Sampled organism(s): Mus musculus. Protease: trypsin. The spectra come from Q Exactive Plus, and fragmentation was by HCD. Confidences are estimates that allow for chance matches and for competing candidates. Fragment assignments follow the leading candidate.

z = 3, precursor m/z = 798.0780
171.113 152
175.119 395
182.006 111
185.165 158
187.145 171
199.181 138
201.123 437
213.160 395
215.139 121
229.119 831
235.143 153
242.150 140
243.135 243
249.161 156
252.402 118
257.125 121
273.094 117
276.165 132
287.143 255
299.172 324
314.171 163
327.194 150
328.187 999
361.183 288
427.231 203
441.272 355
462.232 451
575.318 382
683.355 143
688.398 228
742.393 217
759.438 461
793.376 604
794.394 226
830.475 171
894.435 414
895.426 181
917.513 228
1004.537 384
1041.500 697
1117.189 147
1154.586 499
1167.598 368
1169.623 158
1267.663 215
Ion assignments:
  759.438 y7
  462.232 y4
  175.119 y1
  1004.537 y10
  575.318 y5
  1167.598 y11
  299.172 int LGQ
  361.183 y3
  287.143 b2
  917.513 y9
  688.398 y6
  427.231 int LGQQ
  830.475 y8
Putative peptide: [Acetyl]-MLGQQQQQQLYSSAALLTGER
Confidence: fairly high, 90%
Also possible: none in contention
Calculated mass: 2391.1853 Da | Share of listed intensity explained: 32% | Cleavages seen: 11 of 20 | From protein: Inhibitor of growth protein 2 (Ing2, Q9ESK4) | Position in protein: 1-21 | Taxon: Mus musculus